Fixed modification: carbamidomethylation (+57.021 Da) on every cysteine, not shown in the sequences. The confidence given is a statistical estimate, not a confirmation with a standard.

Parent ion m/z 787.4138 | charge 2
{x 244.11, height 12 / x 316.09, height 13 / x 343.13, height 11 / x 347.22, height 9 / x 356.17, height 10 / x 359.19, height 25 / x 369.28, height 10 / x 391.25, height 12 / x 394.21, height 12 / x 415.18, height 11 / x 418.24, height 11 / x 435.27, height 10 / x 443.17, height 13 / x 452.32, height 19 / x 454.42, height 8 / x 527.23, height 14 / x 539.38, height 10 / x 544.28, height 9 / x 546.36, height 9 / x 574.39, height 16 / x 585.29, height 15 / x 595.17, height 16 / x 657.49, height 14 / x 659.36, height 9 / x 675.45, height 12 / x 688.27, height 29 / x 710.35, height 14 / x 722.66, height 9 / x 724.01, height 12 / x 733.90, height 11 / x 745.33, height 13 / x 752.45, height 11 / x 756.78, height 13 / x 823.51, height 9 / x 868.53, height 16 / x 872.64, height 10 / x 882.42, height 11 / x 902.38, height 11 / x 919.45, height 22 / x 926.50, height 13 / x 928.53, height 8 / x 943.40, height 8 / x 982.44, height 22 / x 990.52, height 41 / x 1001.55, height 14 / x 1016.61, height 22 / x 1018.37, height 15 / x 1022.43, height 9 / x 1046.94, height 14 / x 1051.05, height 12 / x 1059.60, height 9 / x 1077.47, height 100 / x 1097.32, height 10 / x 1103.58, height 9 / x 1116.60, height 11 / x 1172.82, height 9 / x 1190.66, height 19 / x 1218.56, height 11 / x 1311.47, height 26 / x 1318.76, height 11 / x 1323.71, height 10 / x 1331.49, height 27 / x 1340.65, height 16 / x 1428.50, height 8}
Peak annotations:
- 347.22: y3
- 356.17: a4
- 418.24: y4
- 539.38: y10(2+)
- 546.36: y5
- 675.45: y6
- 752.45: b8-H2O
- 882.42: b9-NH3
- 902.38: y8-NH3
- 919.45: y8
- 990.52: y9
- 1077.47: y10
- 1190.66: y11
- 1318.76: y12
- 1323.71: b13-NH3
- 1340.65: b13
Hits:
1. AAIQLSADEEQALSK, probability 0.99
Modified residues: none
Matched intensity: 33%
Bonds covered: 10 of 14
Residues whose order the peaks leave open: A1-I3, D8-E9, S14-K15

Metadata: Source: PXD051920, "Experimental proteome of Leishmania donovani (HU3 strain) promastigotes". The sample was taken from Leishmania donovani. Conditions of this sample: strain: HU3; material: promastigote cells; time: mid-logarithmic growth phase; medium: RPMI with 10% fetal bovine serum and hemin. Protein cleavage by trypsin. The peptides were measured on LTQ Orbitrap Velos. The fragment scans are low resolution (about ±0.5 m/z).